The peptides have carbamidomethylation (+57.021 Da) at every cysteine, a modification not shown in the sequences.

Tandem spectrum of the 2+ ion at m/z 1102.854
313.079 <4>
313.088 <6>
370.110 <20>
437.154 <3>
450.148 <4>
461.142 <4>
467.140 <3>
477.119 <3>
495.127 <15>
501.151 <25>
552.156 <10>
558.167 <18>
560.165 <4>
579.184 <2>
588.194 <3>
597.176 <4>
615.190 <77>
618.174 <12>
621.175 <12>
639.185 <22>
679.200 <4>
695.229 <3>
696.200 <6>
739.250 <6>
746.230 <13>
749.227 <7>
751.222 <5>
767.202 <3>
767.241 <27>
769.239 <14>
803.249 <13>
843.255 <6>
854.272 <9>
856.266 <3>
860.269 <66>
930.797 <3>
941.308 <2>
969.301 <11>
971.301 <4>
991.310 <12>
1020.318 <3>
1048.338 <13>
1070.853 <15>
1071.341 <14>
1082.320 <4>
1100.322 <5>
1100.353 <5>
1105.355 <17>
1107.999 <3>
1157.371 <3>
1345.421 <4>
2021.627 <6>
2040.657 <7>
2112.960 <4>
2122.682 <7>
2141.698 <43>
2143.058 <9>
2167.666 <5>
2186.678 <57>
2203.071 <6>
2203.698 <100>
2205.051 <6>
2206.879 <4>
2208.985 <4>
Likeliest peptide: SCSCGSGASDMGGMGGMGGMGM(ox)M(ox) [firm]
PTMs: oxidation on M22 and oxidation on M23; Formula: C77H129N25O34S8; Matched intensity: 55%; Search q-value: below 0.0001; Protein: Chaperonin GroEL (groEL, B2UKV8); Residues: 528-550; Organism: Akkermansia muciniphila; Measured neutral mass: 2203.693 Da
Ion assignments: 313.088 -> y2; 370.110 -> y3; 501.151 -> y4; 558.167 -> y5; 615.190 -> y6; 746.230 -> y7; 803.249 -> y8; 860.269 -> y9; 991.310 -> y10; 1048.338 -> y11; 1105.355 -> y12; 495.127 -> b4; 552.156 -> b5; 639.185 -> b6; 696.200 -> b7; 767.241 -> b8; 854.272 -> b9; 969.301 -> b10; 1100.353 -> b11; 1157.371 -> b12; 1345.421 -> b14; 477.119 -> b4-H2O; 621.175 -> b6-H2O; 749.227 -> b8-H2O; 1082.320 -> b11-H2O; 2021.627 -> b22-H2O; 739.250 -> a8; 941.308 -> a10; 1070.853 -> precursor-CH4SO^2+

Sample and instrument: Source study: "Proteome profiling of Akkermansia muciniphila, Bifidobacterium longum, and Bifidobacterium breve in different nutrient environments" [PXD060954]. Species of origin: Akkermansia muciniphila ATCC BAA-835. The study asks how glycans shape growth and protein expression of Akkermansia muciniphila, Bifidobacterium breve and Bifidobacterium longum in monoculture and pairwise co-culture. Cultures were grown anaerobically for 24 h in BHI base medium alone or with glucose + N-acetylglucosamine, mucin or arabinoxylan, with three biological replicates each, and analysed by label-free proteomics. Recorded for this sample: strain: ATCC BAA-835; treatment: monoculture; medium: BHI base medium; material: cell pellet; time: 24 h. Peptides were generated by digestion with trypsin. For these measurements the instrument was timsTOF Pro.